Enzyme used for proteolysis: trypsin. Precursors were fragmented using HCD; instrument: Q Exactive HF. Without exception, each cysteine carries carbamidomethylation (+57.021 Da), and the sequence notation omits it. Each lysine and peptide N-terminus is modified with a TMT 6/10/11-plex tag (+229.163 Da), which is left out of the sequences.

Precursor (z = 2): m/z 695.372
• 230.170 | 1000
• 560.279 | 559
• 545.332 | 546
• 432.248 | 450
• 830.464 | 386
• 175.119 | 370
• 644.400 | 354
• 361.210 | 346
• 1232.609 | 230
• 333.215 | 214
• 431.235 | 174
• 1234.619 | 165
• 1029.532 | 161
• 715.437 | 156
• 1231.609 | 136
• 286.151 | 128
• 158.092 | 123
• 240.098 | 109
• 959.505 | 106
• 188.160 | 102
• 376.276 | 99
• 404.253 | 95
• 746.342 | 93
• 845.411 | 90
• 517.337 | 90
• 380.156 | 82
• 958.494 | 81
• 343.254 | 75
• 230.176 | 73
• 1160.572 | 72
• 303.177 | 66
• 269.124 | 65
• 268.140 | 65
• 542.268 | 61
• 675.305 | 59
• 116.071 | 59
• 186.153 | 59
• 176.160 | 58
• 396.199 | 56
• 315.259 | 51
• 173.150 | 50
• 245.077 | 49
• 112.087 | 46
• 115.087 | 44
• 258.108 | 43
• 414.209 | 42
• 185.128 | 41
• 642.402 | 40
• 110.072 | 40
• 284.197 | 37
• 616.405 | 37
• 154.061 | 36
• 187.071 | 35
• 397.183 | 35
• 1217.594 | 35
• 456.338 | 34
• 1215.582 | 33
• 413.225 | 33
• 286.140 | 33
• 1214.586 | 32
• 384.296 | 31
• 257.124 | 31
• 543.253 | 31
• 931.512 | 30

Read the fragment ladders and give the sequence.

The precursor ion (m/z 695.372, charge 2+) has a neutral mass of 1388.729 Da.

For the y series, read from the C-terminus and start from water plus a proton (19.018):
y1 175.119: +156.101 = R
y2 303.177: +128.058 = Q
y3 431.235: +128.058 = Q
y4 560.279: +129.044 = E
y5 675.305: +115.026 = D
y6 746.342: +71.037 = A
y7 845.411: +99.069 = V
y8 958.494: +113.083 = L/I
y9 1029.532: +71.038 = A
The gap from the last y ion to the whole peptide (MH+) is 360.20, which corresponds to M with the terminal +229.16

With a proton (1.007) as the starting point, the b ladder from the N-terminus reads:
b1 361.210: +360.203 = M with the terminal +229.16
b2 432.248: +71.038 = A
b3 545.332: +113.084 = L/I
b4 644.400: +99.068 = V
b5 715.437: +71.037 = A
b6 830.464: +115.027 = D
b7 959.505: +129.041 = E
Last b ion to MH+ minus water: 412.22 = residues left unassigned

Calculated mass 1388.728 Da; matched peptide MALVADEQQR. Caveat: nothing in these steps tells L from I.

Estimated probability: 99%
Fragment assignments: 230.170 -> intact tag; 560.279 -> y4; 545.332 -> b3; 432.248 -> b2; 830.464 -> b6; 175.119 -> y1; 644.400 -> b4; 361.210 -> b1; 333.215 -> a1; 431.235 -> y3; 1029.532 -> y9; 715.437 -> b5; 286.151 -> y2-NH3; 158.092 -> y1-NH3; 240.098 -> int. EQ-H2O; 959.505 -> b7; 404.253 -> a2; 746.342 -> y6; 845.411 -> y7; 517.337 -> a3; 958.494 -> y8; 303.177 -> y2; 542.268 -> y4-H2O; 675.305 -> y5; 245.077 -> int. DE; 112.087 -> imm(R-NH3); 258.108 -> int. EQ; 414.209 -> y3-NH3; 185.128 -> int. AL; 284.197 -> int. ALV; 616.405 -> a4; 187.071 -> int. AD; 413.225 -> y3-H2O; 286.140 -> int. VAD; 257.124 -> int. QQ; 543.253 -> y4-NH3; 931.512 -> a7